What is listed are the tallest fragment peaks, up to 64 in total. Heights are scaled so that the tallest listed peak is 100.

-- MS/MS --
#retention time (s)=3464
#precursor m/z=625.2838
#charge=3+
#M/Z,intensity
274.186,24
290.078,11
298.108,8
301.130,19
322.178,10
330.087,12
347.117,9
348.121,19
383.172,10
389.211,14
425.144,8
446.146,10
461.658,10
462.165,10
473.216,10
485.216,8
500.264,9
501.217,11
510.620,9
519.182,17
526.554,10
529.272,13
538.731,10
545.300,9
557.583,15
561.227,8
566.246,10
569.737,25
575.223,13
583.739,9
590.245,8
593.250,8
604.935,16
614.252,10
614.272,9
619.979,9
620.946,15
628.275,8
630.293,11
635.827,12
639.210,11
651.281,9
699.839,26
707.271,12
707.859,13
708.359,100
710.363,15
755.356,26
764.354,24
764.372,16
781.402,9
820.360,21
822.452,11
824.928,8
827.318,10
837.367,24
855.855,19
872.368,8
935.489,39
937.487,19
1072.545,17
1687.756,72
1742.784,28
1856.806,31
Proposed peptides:
1. WC(cam)EYYHNIYGVDVR: 99%
PTMs: carbamidomethylation on C2 | Formula: C86H116N22O24S | Error: +2.2 ppm | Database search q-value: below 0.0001 | Observed mass: 1872.830 Da | Order not fixed by the main ion series: N7-I8, G10-V11, V13-R14
Identified fragments: 274.186 = y(2), 389.211 = y(3), 545.300 = y(5), 708.359 = y(6), 935.489 = y(8), 1072.545 = y(9), 699.839 = y(11)^2, 764.372 = y(12)^2, 1687.756 = y(13), 347.117 = b(2), 639.210 = b(4), 583.739 = b(8)^2, 755.356 = y(12)-H2O^2, 575.223 = b(8)-NH3^2

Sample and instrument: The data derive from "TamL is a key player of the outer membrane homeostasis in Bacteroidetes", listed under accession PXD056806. Species: Flavobacterium johnsoniae. Experimental condition: medium: CYE medium. Enzymatic digestion was performed using trypsin. Recorded on timsTOF Pro.